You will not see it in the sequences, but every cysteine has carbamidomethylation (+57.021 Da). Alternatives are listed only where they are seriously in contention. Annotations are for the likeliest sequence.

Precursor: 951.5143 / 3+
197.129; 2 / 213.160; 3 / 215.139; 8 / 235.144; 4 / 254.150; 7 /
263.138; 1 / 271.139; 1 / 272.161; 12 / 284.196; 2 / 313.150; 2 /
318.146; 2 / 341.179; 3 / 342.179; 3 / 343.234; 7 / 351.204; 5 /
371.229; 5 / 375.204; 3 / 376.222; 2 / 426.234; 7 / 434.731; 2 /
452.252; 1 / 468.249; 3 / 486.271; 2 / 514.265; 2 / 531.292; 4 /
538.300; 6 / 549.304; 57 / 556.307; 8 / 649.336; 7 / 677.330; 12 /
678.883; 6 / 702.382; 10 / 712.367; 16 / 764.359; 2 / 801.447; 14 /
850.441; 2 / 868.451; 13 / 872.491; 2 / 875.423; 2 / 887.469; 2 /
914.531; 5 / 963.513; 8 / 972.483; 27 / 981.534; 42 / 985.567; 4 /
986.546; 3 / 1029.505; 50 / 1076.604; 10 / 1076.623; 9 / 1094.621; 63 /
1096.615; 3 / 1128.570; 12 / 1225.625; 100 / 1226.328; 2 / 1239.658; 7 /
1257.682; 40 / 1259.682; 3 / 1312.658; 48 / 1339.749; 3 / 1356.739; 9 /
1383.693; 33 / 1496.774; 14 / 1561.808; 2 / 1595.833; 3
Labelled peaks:
197.129	b2-H2O
213.160	internal VI
215.139	b2
235.144	internal YV-CO
254.150	b3-H2O
263.138	internal YV
271.139	internal GVN
272.161	b3
284.196	internal VIA
313.150	internal APGS
318.146	internal GPY
341.179	internal SPVG
342.179	internal GVNA
343.234	a4
351.204	y3
371.229	b4
376.222	internal LYV
426.234	internal PGSAL
452.252	y4
468.249	b5-NH3
514.265	internal PVGPY
531.292	y5-H2O
538.300	b6-H2O
549.304	y5
556.307	b6
677.330	internal PVGPYY
712.367	y6
850.441	b10-H2O
868.451	b10
875.423	y7
972.483	y8
981.534	b11
1029.505	y9
1076.604	b12-H2O
1094.621	b12
1128.570	y10
1225.625	y11
1239.658	b13-H2O
1257.682	b13
1312.658	y12
1356.739	b14
1383.693	y13
1496.774	y14
1595.833	y15
Top hit: TLGVNAPGSALLYVIASPVGPYYPTGFK, probability 0.99
Modified residues: none | Matched intensity: 88% | Bond coverage: 20 of 27 | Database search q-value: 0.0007 | Source protein: Branched-chain-amino-acid aminotransferase (BJF96_g2961, A0A2J8DJJ2) | Precursor neutral mass: 2851.521 Da | Order taken from the database: T1-L2, N5-A6, P7-A10, G26-K28

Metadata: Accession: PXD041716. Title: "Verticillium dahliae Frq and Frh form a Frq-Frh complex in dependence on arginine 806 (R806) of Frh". The sample material stems from Verticillium dahliae JR2. The protease used was trypsin. Mass spectrometer used: Q Exactive HF. Fragment peaks have been charge-reduced to 1+ wherever their charge could be determined.